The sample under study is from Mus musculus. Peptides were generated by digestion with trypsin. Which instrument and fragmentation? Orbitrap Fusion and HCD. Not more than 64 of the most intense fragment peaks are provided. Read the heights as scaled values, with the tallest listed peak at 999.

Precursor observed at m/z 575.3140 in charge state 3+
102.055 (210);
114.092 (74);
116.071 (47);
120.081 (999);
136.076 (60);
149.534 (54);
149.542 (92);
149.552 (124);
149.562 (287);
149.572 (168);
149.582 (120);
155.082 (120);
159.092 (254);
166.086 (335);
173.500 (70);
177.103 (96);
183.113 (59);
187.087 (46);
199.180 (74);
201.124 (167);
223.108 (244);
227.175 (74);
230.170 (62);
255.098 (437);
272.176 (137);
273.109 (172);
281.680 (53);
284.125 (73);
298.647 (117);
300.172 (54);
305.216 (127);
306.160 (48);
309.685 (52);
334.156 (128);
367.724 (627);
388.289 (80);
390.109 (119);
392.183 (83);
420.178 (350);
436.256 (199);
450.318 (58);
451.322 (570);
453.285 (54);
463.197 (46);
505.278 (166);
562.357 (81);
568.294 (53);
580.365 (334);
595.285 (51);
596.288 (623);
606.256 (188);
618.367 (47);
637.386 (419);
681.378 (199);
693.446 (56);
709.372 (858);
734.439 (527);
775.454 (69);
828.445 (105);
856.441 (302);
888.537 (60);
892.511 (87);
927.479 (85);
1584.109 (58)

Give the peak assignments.
451.32 (y1 +K[TMTpro]), 580.37 (y2 +E), 637.39 (y3 +G), 734.44 (y4 +P), 367.72 (y4++), 892.51 (y6 +SA), 273.11 (b2 +[Acetyl]-TE), 420.18 (b3 +F), 606.26 (b4 +W), 562.36 (y2-H2O), 281.68 (y2-H2O++), 255.10 (b2-H2O), 116.07 (a1), 392.18 (a3), 155.08 (PG internal), 183.11 (IS-H2O internal), 199.18 (LI-CO internal), 201.12 (IS internal), 227.18 (LI internal), 272.18 (WL-CO internal), 284.13 (PGE internal), 300.17 (WL internal), 306.16 (FW-CO internal), 334.16 (FW internal), 463.20 (EFW internal), 102.06 (immonium E), 120.08 (immonium F), 159.09 (immonium W), 305.22 (intact tag)

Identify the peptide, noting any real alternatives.
[Acetyl]-TEFWLISAPGEK[TMTpro] (prob. 99%)